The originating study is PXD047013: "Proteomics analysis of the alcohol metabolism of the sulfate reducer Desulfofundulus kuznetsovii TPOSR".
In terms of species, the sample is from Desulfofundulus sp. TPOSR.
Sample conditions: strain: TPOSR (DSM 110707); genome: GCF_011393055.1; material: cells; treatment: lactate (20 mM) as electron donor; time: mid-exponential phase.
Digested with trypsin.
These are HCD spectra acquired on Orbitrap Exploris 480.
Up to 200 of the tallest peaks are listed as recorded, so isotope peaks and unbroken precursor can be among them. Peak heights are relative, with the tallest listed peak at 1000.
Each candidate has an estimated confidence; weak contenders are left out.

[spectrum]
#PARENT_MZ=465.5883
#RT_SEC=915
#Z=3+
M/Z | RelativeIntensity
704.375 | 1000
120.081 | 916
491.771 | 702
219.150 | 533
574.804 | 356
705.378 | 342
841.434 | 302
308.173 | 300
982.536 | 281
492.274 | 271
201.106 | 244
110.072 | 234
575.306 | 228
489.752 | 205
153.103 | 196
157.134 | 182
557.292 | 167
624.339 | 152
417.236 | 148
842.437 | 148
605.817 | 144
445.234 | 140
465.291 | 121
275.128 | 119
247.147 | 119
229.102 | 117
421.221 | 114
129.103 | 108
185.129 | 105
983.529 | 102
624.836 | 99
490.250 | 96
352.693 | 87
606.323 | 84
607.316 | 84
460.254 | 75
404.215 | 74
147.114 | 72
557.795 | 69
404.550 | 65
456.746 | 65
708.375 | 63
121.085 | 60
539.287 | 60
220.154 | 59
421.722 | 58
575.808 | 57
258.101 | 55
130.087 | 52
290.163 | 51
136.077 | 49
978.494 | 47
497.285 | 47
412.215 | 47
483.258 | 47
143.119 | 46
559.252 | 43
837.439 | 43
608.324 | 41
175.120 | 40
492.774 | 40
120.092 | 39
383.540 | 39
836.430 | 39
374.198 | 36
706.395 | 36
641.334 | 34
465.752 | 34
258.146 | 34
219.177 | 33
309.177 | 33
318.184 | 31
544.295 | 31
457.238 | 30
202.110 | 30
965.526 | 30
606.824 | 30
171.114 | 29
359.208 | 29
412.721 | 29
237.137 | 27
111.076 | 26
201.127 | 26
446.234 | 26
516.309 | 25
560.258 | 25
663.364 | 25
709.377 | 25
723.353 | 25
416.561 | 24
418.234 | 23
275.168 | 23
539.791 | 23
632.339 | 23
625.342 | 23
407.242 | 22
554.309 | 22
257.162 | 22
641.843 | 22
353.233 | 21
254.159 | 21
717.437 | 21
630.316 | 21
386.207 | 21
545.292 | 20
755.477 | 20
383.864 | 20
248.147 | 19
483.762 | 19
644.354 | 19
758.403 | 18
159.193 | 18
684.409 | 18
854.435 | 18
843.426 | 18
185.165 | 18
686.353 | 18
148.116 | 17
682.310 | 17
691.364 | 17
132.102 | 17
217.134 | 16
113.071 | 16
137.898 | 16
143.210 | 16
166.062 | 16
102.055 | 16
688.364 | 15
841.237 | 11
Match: FVAVHHPFTSPR [0.90]
Calculated monoisotopic mass: 1393.7255 Da
Error: +12.6 ppm
Bond coverage: 10 of 11
Order not shown by the fragments: S10-P11
Assigned peaks:
110.072	imm. H
111.076	imm. H+i
120.081	imm. F
121.085	imm. F+i
143.119	int VA-CO
171.114	int VA
175.120	y1
219.150	a2
220.154	a2+i
237.137	int VH
247.147	b2
275.128	int HH
308.173	int AVH
309.177	int AVH+i
318.184	b3
352.693	y6^2
359.208	y3
374.198	int VHH
383.540	y10^3
407.242	int VAVH
412.215	y7-H2O^2
412.721	y7-H2O^2+i
416.561	y11^3
421.221	y7^2
421.722	y7^2+i
445.234	int AVHH
446.234	int AVHH+i
460.254	y4
489.752	y8^2
490.250	y8^2+i
539.287	y9^2
539.791	y9^2+i
554.309	b5
574.804	y10^2
575.306	y10^2+i
575.808	y10^2+2i
607.316	y5
608.324	y5+i
624.339	y11^2
624.836	y11^2+i
625.342	y11^2+2i
691.364	b6
704.375	y6
705.378	y6+i
841.434	y7
842.437	y7+i
978.494	y8